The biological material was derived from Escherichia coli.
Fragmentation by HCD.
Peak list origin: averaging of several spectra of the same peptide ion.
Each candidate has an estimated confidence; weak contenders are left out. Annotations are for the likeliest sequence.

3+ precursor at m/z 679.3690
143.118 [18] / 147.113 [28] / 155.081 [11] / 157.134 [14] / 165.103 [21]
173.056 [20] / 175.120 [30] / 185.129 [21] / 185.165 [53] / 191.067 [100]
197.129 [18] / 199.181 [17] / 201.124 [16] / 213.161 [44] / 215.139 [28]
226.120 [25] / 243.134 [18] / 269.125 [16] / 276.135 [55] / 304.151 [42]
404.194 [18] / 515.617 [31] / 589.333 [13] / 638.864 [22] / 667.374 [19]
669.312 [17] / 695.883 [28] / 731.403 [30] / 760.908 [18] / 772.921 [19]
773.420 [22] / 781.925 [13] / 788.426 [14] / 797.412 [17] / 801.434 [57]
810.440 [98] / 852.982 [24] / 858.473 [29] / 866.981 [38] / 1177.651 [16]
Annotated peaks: 157.13 [AL-CO internal]; 173.06 [y2-H2O]; 185.13 [AL internal]; 185.17 [LV-CO internal]; 191.07 [y2]; 197.13 [PV internal]; 213.16 [LV internal]; 276.14 [b2]; 304.15 [y3]; 404.19 [b3]; 589.33 [b11²⁺]; 638.86 [b12²⁺]; 667.37 [b13²⁺]; 669.31 [b6]; 695.88 [b14²⁺]; 731.40 [b15²⁺]; 772.92 [b16-H2O²⁺]; 773.42 [b16-NH3²⁺]; 781.93 [b16²⁺]; 797.41 [b7]; 801.43 [b17-H2O²⁺]; 810.44 [b17²⁺]; 858.47 [b18-NH3²⁺]; 866.98 [b18²⁺]; 1177.65 [b11]
Leading candidate: FQQAGHKPVALVGGATGLIGD (confident, 99%)
PTMs: none
Formula: C91H146N26O27
Theoretical neutral mass: 2035.0851 Da
Matched intensity: 72%
Bonds covered: 13 of 20
Source protein: Tyrosine--tRNA ligase (tyrS, P0AGJ9)
Protein positions: 61-81
Order taken from the database: F1-Q2, A4-H6, P8-L11, G20-D21